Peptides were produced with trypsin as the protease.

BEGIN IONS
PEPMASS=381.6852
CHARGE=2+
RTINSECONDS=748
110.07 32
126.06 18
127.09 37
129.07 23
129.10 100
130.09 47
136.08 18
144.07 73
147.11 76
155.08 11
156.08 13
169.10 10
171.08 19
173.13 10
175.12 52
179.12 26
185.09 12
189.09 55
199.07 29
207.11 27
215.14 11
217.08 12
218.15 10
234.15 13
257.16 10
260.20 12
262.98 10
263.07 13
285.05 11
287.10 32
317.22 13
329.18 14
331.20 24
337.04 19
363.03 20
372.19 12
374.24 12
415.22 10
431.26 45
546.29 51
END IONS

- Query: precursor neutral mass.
  Using (m/z − 1.00728) × 2, the mass is 761.356 Da.

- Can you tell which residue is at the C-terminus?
  Lysine (K).

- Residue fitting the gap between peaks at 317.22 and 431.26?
  The residue mass of asparagine (N) is 114.04, which matches the gap of 114.04.

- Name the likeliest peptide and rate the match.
  ESDNVAK, secure, 98%

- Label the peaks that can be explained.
  129.10 (y1-H2O); 147.11 (y1); 189.09 (a2); 546.29 (y5); 130.09 (y1-NH3); 431.26 (y4); 199.07 (b2-H2O); 317.22 (y3); 217.08 (b2); 218.15 (y2)

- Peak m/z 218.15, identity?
  That peak, m/z 218.15, is y2: the last 2 residues (AK), charge 1+.

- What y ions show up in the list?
  y1, y2, y3, y4 and y5.

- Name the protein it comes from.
  Large ribosomal subunit protein uL22 (RpL17, Q9W3W8), residues 7 to 13.

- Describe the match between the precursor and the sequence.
  Using the theoretical m/z of 381.6851, one obtains an error of +0.4 ppm.